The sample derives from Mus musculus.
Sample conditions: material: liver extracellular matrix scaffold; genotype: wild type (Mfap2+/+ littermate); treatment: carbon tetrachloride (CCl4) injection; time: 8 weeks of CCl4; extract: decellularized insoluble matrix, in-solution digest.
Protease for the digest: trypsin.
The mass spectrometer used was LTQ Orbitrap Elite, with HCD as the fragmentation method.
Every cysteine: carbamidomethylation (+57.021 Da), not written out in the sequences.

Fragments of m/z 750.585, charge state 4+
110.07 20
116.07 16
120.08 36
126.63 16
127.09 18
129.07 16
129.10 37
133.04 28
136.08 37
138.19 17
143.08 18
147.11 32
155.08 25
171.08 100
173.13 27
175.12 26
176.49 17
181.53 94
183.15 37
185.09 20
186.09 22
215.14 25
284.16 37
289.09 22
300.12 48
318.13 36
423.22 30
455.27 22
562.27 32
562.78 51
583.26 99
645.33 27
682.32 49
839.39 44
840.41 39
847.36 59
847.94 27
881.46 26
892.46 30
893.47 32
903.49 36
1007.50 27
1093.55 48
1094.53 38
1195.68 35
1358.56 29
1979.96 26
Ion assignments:
y1	147.11
y3	423.22
y4	583.26
y5	682.32
y7	892.46
b3	318.13
b8	847.36
y1-H2O	129.10
b2-H2O	171.08
b3-H2O	300.12
internal AGG	186.09
imm F	120.08
imm C(cam)	133.04
Candidate sequences:
- STELCAGQLAGGVDSCQGDSGGPLVCFEK, high
Molecular formula: C122H195N35O47S3 | Calculated mass: 2998.3107 Da | Explained intensity: 37% | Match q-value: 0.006 | From protein: Plasminogen (Plg, P20918) | Location: 743-771 | Measured neutral mass: 2998.311 Da | Order taken from the database: S1-E3, L4-Q8, L9-G22, P23-L24, F27-E28